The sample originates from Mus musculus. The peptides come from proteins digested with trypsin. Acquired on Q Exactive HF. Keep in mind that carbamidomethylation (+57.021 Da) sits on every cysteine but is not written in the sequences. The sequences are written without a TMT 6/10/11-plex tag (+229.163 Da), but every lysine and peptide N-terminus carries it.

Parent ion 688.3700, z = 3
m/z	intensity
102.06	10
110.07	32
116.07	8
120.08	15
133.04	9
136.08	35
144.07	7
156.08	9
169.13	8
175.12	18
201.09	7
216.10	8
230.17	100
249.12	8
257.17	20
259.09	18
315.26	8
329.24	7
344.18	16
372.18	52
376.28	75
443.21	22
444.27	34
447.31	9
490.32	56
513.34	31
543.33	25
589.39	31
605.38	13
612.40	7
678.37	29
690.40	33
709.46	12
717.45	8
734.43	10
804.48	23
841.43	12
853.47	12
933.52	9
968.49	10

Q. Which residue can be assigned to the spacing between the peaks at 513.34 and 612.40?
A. Between the peaks lies a gap of 99.06, matching valine (V), for which the residue mass is 99.07.

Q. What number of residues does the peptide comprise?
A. Residue count: 14.

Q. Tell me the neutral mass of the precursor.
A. 2062.088 Da, i.e. (m/z − 1.00728) × 3.

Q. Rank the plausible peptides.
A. VDVFYNGENSPVHK [99%]

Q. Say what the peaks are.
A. [(230.17, "intact tag"), (376.28, "y1"), (136.08, "Imm-Y"), (444.27, "b2"), (690.40, "b4"), (110.07, "Imm-H"), (513.34, "y2"), (543.33, "b3"), (257.17, "y2 2+"), (120.08, "Imm-F"), (853.47, "b5"), (709.46, "y4"), (102.06, "Imm-E"), (612.40, "y3"), (329.24, "b1")]
Probably mixed in: FATEYCNTIEGTAK [z=3] - y2 447.31, y4 605.38, b4 678.37, y5 734.43, b5 841.43